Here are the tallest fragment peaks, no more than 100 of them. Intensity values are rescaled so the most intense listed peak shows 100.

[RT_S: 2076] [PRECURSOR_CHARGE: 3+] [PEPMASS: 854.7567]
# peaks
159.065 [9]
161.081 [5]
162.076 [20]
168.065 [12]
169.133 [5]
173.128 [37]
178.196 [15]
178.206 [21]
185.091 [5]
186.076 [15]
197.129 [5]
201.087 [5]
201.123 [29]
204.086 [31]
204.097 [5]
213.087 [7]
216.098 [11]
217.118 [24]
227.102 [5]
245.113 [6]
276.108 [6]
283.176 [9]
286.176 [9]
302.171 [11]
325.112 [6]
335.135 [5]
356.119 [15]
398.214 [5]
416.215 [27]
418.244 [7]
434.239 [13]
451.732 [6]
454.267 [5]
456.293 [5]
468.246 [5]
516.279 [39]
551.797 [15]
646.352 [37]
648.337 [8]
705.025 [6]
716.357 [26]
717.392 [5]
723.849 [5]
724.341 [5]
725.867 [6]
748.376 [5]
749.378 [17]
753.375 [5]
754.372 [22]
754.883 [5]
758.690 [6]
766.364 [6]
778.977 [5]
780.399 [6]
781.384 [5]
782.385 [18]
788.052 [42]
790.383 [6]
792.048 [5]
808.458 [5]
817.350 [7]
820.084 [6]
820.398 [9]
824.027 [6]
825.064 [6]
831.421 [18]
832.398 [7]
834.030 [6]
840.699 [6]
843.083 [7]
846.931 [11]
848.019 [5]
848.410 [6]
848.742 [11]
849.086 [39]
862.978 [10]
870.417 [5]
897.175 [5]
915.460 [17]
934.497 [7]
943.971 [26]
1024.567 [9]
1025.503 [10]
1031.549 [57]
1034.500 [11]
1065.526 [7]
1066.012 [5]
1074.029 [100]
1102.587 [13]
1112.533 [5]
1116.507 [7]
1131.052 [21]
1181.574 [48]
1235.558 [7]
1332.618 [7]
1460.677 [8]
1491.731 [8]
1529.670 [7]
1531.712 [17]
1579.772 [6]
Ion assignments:
- 648.337: y6
- 749.378: y7 +T
- 934.497: y9 +GK
- 1031.549: y10 +P
- 516.279: y10^2+
- 1102.587: y11 +A
- 551.797: y11^2+
- 725.867: y14^2+ +GYQ
- 1579.772: y15 +E
- 790.383: y15^2+
- 846.931: y16^2+ +L
- 915.460: y17^2+ +H
- 943.971: y18^2+ +G
- 1025.503: y19^2+ +Y
- 1074.029: y20^2+ +P
- 1131.052: y21^2+ +N
- 754.372: y21^3+
- 1181.574: y22^2+ +T
- 788.052: y22^3+
- 201.123: b2 +TV
- 302.171: b3 +T
- 416.215: b4 +N
- 870.417: b8
- 1112.533: b10 +LE
- 1332.618: b12 +GY
- 1460.677: b13 +Q
- 1531.712: b14 +A
- 766.364: b14^2+
- 781.384: y15-H2O^2+
- 1065.526: y20-NH3^2+
- 173.128: a2
- 849.086: p-NH3^3+
- 216.098: TN internal
- 283.176: PGK internal
Rank 1: TVTNPYGHLEGYQAPGKTGTRDLS
P(correct): 0.99
Also possible: none found
PTMs: none | Chemical formula: C111H172N32O38 | Monoisotopic mass: 2561.2510 Da | Precursor mass error: -1.1 ppm | Share of listed intensity explained: 54% | Measured neutral mass: 2561.248 Da

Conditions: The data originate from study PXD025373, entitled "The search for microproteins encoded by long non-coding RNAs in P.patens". Source species: Physcomitrium patens. Enzyme: none (no digestion step). Spectra from Q Exactive HF, fragmentation method HCD.